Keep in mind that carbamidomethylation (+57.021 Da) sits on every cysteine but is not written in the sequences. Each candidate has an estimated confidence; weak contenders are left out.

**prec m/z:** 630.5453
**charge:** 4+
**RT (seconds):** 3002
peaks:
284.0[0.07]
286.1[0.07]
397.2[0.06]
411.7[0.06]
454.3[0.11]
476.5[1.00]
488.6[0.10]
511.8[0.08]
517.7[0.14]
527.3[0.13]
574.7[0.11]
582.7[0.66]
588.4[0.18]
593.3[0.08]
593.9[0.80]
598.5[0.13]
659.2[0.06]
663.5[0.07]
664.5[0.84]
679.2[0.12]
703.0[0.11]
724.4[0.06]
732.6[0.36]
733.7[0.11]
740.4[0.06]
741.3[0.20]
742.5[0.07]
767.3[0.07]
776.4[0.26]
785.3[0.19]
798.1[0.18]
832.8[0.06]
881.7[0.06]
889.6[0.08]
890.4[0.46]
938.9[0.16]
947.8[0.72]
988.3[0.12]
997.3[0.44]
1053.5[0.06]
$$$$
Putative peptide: KGDIIVDGGNSHYPDTTRRCEE
Confidence in the match: near certain
Molecular formula: C103H163N33O39S; Precursor error: +0.6 ppm; Bond coverage: 11 of 21; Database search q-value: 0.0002; Protein's organism: Schizosaccharomyces pombe; Neutral mass: 2518.152 Da; Order taken from the database: K1-D3, N10-S11, H12-Y13, P14-D15, T16-R18, R19-E22
Matched peaks: 593.3 (y4), 582.7 (y9++), 732.6 (y11++), 488.6 (y11+++), 832.8 (y13++), 574.7 (y14+++), 889.6 (y15++), 593.9 (y15+++), 947.8 (y16++), 997.3 (y17++), 1053.5 (y18++), 703.0 (y18+++), 740.4 (y19+++), 527.3 (b5), 741.3 (b7), 679.2 (b13++), 785.3 (b15++), 284.0 (b3-NH3), 397.2 (b4-NH3), 724.4 (b7-NH3), 588.4 (b12-H2O++), 517.7 (y12+++ or b15-H2O+++), 798.1 (b8 or y21+++), 742.5 (b7 iso1)

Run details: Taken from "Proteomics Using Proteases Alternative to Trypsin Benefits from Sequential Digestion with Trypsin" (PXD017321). The sample was prepared from Schizosaccharomyces pombe OY26. Sample details: strain: oy26; material: whole cell lysate; extract: in-gel digest with GluC. For digestion, Glu-C was used. Note that the data were acquired on LTQ Orbitrap Elite with CID fragmentation. Fragments were measured at unit resolution, so match them within 0.5 m/z.